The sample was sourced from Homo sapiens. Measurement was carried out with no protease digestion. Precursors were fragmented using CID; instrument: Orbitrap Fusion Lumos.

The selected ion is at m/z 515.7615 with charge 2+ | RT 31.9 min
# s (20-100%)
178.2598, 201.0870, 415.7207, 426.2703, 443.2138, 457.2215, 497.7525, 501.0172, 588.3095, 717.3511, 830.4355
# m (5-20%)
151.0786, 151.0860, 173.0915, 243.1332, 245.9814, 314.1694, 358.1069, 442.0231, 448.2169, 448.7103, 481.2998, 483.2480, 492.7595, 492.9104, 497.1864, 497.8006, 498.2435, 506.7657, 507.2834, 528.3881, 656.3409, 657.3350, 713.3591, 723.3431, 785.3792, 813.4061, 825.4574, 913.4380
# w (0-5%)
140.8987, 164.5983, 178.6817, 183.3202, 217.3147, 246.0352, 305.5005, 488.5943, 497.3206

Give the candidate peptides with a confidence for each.
AELEGREQV (high, 99%)

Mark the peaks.
a2: 173.0915
b2: 201.0870
internal EL: 243.1332
b3: 314.1694
y7^2: 415.7207
b4: 443.2138
b8-H2O^2: 448.2169
b8-NH3^2: 448.7103
b8^2: 457.2215
y5: 588.3095
b6: 656.3409
y6: 717.3511
b7: 785.3792
y7-NH3: 813.4061
y7: 830.4355
b8: 913.4380

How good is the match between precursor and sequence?
The m/z calculates to 515.7618, so the error is -0.6 ppm.

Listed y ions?
y5, y6 and y7.

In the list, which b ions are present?
b2, b3, b4, b6, b7 and b8.